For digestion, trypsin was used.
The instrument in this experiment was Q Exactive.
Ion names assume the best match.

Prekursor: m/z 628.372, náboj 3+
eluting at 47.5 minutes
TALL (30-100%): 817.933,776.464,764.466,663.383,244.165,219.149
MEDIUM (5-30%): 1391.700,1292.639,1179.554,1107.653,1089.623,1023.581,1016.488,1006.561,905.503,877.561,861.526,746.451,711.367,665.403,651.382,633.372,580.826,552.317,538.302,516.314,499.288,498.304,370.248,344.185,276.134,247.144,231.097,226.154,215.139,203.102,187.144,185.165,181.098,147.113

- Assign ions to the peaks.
  y1: 147.113
a2: 185.165
int TL-28: 187.144
int TE-28: 203.102
int TL: 215.139
int TE: 231.097
int FQ: 276.134
y3-18: 370.248
y4-18: 498.304
y4-17: 499.288
y4: 516.314
b5: 538.302
b6-18: 633.372
b6: 651.382
y5: 663.383
b7-18: 746.451
b7: 764.466
y6: 776.464
b8: 877.561
y7: 905.503
y8: 1006.561
b10-18: 1089.623
b10: 1107.653

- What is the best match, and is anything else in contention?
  {"VLSHTLLITELFQQLK": "99%"}

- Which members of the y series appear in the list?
  y1, y4, y5, y6, y7 and y8.

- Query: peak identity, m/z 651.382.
  m/z 651.382 corresponds to b6, i.e. the first 6 residues (VLSHTL), charge 1+.

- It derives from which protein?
  Cullin-4 (CUL4, Q8LGH4), residues 742 to 757 (shared; other genes: 1).

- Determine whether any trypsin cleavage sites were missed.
  None were missed.